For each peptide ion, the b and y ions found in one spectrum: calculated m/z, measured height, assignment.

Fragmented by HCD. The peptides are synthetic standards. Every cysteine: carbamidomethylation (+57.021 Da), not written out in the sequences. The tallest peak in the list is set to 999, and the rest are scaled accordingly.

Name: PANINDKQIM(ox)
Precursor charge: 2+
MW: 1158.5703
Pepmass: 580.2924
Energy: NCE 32
166.05=999 <y1>;169.10=529 <b2>;279.14=230 <y2>;283.14=699 <b3>;396.22=130 <b4>;407.20=60 <y3>;441.23=160 <b8^2>;497.77=90 <b9^2>
510.27=50 <b5>;535.29=120 <y4>;625.29=130 <b6>;650.32=130 <y5>;753.39=230 <b7>;764.36=420 <y6>;877.44=160 <y7>;881.45=270 <b8>
991.49=290 <y8>;994.53=180 <b9>;1062.52=240 <y9>

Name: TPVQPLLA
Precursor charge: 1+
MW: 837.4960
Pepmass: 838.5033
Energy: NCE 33
199.11=220 <b2>;203.14=170 <y2>;298.18=400 <b3>;413.28=609 <y4>;426.23=999 <b4>;541.33=90 <y5>;636.37=230 <b6>;749.46=130 <b7>

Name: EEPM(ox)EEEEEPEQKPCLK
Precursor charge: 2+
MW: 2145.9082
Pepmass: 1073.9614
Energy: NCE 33
259.09=100 <b2>;420.23=100 <y3>;503.18=320 <b4>;517.28=999 <y4>;632.22=220 <b5>;645.38=260 <y5>;761.27=190 <b6>;773.43=90 <y6>
822.87=30 <y13^2>;890.31=240 <b7>;902.48=30 <y7>;944.92=949 <y15^2>;999.53=969 <y8>;1128.57=190 <y9>;1148.39=40 <b9>;1257.61=190 <y10>
1386.66=150 <y11>;1515.70=80 <y12>

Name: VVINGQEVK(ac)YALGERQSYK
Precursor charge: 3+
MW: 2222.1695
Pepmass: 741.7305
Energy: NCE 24
147.11=30 <y1>;199.14=380 <b2>;312.23=50 <b3>;426.27=10 <b4>;607.81=10 <y10^2>;692.86=50 <y11^2>;742.40=699 <y12^2>;806.92=140 <y13^2>
867.43=30 <y7>;870.95=80 <y14^2>;899.46=400 <y15^2>;956.48=739 <y16^2>;980.52=50 <y8>;1013.02=999 <y17^2>;1062.56=70 <y18^2>;1214.62=20 <y10>